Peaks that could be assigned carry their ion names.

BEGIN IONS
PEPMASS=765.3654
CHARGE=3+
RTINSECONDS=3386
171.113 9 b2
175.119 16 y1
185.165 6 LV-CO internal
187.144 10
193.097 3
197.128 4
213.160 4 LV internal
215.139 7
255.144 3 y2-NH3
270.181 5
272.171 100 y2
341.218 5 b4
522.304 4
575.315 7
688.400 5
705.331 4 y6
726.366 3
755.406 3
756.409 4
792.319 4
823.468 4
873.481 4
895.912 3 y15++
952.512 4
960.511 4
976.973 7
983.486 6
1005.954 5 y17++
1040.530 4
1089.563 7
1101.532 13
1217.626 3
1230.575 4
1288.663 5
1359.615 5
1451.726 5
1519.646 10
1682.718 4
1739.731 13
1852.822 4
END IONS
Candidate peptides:
* GILGYC[+57.0215]EEPLVSRDFNGDPR 90%
Modifications: carbamidomethylation on C6
Chemical formula: C99H152N28O33S
Theoretical neutral mass: 2293.0797 Da
Share of listed intensity explained: 49%
Backbone bonds with an ion: 7 of 19
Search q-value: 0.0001
Observed mass: 2293.074 Da
Stretches of unproven order: G1-I2, C6-D14, F15-D18
Looks chimeric with: ITIGESQIYAQHEGLTLYTR, 3+, precursor 765.06. Ions: b2 215.139, y7 823.468, y8 952.512, y9 1089.563, y10 1217.626, y11 1288.663, y12 1451.726

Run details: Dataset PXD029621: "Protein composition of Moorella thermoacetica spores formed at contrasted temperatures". Sample from Moorella thermoacetica ATCC 39073. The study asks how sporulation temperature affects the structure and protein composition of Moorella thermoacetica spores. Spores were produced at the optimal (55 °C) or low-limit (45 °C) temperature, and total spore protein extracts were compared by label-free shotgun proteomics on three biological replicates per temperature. Spores lysed by bead beating, proteins given a short SDS-PAGE migration and in-gel trypsin digestion; nanoLC C18 75-min gradient on a Q Exactive Plus, data-dependent HCD, label-free spectral counting. Protein digestion was performed with trypsin. Mass spectrometer: Exactive Plus. Fragmentation method: HCD.